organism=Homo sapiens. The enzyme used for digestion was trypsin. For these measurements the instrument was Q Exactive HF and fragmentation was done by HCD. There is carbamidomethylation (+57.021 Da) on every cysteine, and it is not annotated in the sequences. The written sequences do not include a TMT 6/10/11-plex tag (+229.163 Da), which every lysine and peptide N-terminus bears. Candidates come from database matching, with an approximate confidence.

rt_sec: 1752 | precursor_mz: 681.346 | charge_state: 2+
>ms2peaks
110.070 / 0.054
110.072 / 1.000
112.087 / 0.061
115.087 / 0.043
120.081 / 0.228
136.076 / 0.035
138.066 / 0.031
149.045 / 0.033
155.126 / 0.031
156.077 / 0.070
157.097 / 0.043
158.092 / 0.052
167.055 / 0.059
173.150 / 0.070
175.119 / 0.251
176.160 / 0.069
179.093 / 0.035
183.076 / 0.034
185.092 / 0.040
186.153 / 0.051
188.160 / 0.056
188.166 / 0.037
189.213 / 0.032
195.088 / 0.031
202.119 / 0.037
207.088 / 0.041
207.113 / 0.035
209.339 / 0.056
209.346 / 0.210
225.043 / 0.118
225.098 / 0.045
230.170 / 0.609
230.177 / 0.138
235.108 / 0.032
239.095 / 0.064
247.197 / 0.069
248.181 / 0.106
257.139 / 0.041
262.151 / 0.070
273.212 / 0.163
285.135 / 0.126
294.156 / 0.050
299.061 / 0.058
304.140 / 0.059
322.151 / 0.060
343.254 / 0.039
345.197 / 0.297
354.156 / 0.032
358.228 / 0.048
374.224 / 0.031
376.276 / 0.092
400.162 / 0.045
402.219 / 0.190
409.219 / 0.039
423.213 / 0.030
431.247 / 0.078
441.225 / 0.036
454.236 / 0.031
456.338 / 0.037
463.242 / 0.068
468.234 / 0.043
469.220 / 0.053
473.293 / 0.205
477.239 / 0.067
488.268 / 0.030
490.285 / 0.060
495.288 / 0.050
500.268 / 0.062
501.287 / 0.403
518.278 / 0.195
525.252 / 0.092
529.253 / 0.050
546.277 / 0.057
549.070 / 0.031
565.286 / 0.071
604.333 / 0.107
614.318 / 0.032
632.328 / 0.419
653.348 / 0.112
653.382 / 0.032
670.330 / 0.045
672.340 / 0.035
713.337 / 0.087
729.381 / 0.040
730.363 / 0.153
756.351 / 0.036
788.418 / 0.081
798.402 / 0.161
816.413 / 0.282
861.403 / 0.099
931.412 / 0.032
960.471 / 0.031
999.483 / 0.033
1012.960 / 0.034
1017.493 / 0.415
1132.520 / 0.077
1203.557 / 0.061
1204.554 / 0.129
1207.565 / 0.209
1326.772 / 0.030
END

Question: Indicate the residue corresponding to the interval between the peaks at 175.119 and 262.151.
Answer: A gap of 87.032 fits serine (S), residue mass 87.032.

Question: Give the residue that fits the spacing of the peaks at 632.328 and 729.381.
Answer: The step is 97.053; proline (P) has residue mass 97.053 and matches it.

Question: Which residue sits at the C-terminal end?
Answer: R (arginine).

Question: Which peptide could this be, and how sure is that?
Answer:
#1 N(+0.98)GVMPSHFSR (confidence 99%)

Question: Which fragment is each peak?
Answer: 110.072 is imm H; 112.087 is imm R-17; 120.081 is imm F; 157.097 is GV internal; 158.092 is y1-17; 175.119 is y1; 185.092 is PS internal; 207.088 is SH-18 internal; 207.113 is FS-28 internal; 225.098 is SH internal; 230.170 is intact tag; 235.108 is FS internal; 257.139 is HF-28 internal; 262.151 is y2; 285.135 is HF internal; 304.140 is PSH-18 internal; 322.151 is PSH internal; 345.197 is b1; 374.224 is a2; 402.219 is b2; 409.219 is y3; 468.234 is b7-18^2; 469.220 is PSHF internal; 473.293 is a3; 477.239 is b7^2; 501.287 is b3; 529.253 is y4-17; 546.277 is y4; 604.333 is a4; 614.318 is b4-18; 632.328 is b4; 672.340 is precursor-18^2; 713.337 is y6-17; 729.381 is b5; 730.363 is y6; 788.418 is a6; 798.402 is b6-18; 816.413 is b6; 861.403 is y7; 960.471 is y8; 999.483 is y9-18; 1017.493 is y9

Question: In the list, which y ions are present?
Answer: y1, y2, y3, y4, y6, y7, y8 and y9.

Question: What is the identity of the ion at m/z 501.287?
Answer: For m/z 501.287, the assignment is b3: the first 3 residues (NGV), charge 1+.

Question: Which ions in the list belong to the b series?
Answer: b1, b2, b3, b4, b5, b6 and b7.